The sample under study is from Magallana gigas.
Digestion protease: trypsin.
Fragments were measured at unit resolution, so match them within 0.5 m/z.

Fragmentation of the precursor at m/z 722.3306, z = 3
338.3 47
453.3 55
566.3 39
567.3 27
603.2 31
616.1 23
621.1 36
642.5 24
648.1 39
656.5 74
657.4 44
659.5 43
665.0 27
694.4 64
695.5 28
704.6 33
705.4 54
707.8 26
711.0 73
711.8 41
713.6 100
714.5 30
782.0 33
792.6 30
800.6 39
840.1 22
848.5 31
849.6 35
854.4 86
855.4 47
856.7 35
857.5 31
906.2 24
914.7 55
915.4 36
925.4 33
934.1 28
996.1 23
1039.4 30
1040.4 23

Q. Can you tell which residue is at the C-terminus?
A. Arginine, R.

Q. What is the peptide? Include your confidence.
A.
1. KFVEVMNDYNAC[Carbamidomethyl]QIDYR - firm, 99%

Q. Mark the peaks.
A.
338.3: y2
453.3: y3
566.3: y4
621.1: b10 2+
656.5: b11 2+
659.5: y10 2+
694.4: y5
695.5: y5 isotope
707.8: y11-NH3 2+ or y11-H2O 2+
782.0: y12 2+
800.6: b13 2+
848.5: b7
854.4: y6
855.4: y6 isotope
914.7: b15 2+
925.4: y7
996.1: b16 2+
1039.4: y8
1040.4: y8 isotope

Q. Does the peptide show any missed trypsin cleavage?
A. The enzyme failed to cut after K1, giving a count of 1.